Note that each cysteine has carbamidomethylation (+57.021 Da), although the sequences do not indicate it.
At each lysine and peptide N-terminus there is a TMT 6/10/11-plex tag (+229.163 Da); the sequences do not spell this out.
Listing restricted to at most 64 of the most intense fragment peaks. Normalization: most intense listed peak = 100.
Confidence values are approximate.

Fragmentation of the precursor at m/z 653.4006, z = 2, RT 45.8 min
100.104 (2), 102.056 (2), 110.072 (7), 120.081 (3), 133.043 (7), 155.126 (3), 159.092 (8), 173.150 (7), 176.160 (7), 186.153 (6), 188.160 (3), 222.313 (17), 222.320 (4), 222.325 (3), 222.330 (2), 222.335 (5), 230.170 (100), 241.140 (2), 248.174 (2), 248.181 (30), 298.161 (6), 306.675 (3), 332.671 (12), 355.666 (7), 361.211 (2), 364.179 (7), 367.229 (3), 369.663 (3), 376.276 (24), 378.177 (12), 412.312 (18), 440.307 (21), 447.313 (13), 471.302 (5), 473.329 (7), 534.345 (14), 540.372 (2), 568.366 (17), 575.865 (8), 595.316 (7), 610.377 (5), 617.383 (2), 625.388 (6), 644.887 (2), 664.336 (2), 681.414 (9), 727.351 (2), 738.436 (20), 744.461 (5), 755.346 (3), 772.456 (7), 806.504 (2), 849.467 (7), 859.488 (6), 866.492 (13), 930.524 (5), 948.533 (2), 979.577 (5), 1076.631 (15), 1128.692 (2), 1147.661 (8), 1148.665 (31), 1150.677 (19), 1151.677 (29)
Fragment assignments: 120.081 = imm. F; 230.170 = intact tag; 361.211 = y5-NH3++; 376.276 = y1; 412.312 = a2; 440.307 = b2; 447.313 = y2; 534.345 = y3; 540.372 = a3; 568.366 = b3; 625.388 = b4; 644.887 = precursor-NH3++; 681.414 = y4; 738.436 = y5; 744.461 = a5; 772.456 = b5; 849.467 = y6-NH3; 859.488 = b6; 866.492 = y6; 930.524 = b7; 979.577 = y7
Likeliest peptide: PIQGFSAK
Assignment confidence: 99%
Competing matches: none close
Modifications: only the fixed ones | Elemental formula: C55[13C]8H102N12[15N]2O15 | Mass error: +0.6 ppm | Matched intensity: 49% | Backbone bonds with an ion: 7 of 7 | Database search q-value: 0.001 | Protein match: Cytochrome c oxidase subunit 4 isoform 1, mitochondrial (Cox4i1, P19783) | Residues: 152-159 | Protein's organism: Mus musculus | Observed mass: 1304.787 Da | Termini: one end was not made by the enzyme | Stretches of unproven order: none

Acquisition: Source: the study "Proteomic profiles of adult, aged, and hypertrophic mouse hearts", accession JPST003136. Sample origin: Mus musculus. The study examines how protein isoform usage in the mouse heart changes with age and with isoproterenol-induced pathological hypertrophy, compared with the fetal gene program. Adult and aged mice of both sexes received saline or isoproterenol by osmotic pump for 7 or 14 days. Left ventricle proteomes were multiplexed with TMT 10-plex. Sample details: strain: C57BL/6J; material: heart left ventricle. Proteins were subjected to digestion with trypsin. Spectra were acquired by HCD fragmentation; the instrument was Q Exactive.